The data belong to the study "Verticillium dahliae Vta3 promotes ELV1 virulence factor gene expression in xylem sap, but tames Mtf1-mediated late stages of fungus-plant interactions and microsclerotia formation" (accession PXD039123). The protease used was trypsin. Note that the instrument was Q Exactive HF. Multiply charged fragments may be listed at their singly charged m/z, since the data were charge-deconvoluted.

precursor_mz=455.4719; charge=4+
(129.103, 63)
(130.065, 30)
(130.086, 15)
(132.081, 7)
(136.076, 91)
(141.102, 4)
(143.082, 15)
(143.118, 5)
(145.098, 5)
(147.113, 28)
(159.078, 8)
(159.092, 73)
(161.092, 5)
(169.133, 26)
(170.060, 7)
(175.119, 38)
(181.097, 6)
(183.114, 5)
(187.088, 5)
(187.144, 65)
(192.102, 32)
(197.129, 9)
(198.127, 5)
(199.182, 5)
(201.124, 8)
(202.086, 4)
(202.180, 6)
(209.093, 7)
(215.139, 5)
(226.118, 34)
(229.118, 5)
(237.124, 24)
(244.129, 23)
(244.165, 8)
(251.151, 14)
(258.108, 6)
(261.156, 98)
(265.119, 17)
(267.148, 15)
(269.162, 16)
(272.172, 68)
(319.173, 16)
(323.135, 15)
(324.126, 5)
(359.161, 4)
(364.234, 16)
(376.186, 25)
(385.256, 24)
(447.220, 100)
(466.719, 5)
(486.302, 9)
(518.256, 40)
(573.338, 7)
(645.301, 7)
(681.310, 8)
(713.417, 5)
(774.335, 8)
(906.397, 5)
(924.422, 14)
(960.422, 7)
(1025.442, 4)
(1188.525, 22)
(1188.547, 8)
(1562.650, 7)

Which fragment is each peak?
147.113 y1; 261.156 y2; 376.186 y3; 447.220 y4; 518.256 y5; 265.119 b2; 645.301 b5; 774.335 b6; 960.422 b7; 1188.525 b9; 129.103 y1-H2O; 130.086 y1-NH3; 244.129 y2-NH3; 359.161 y3-NH3; 237.124 a2; 143.082 internal AA; 201.124 internal ID-CO; 229.118 internal ID; 258.108 internal AAD; 136.076 imm. Y; 159.092 imm. W

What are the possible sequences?
YTKDHEWIDLAADNK [secure]